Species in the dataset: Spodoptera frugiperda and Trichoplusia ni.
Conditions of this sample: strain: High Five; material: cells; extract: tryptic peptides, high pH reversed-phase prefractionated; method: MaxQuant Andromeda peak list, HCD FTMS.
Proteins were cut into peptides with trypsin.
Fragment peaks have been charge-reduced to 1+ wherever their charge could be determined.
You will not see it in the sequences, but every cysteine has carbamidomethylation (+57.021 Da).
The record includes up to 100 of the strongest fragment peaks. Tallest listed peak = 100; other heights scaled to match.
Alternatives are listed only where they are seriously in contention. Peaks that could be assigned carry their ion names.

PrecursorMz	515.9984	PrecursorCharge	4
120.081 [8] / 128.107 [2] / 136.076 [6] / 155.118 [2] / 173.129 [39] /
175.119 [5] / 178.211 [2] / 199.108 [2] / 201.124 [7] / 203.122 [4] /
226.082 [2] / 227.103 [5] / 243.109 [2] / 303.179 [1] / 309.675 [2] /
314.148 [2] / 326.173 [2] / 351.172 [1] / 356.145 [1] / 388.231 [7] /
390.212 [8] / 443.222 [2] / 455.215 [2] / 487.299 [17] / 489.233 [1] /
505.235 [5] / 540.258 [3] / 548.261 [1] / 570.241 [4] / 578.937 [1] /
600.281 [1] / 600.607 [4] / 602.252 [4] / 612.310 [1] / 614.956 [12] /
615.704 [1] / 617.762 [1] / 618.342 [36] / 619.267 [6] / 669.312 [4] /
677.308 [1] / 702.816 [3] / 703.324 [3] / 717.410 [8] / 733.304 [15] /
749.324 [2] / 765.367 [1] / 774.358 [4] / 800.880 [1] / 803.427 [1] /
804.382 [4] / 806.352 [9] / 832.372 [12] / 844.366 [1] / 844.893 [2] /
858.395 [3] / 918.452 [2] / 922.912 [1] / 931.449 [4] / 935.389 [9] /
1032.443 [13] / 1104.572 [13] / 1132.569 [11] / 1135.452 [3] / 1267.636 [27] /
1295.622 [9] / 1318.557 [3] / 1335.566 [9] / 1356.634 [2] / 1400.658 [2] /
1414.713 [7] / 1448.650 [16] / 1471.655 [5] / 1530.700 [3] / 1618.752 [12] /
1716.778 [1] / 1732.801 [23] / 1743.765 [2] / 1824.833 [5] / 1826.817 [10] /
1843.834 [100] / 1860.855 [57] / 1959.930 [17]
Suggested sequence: no reliable match
Measured neutral mass: 2059.964 Da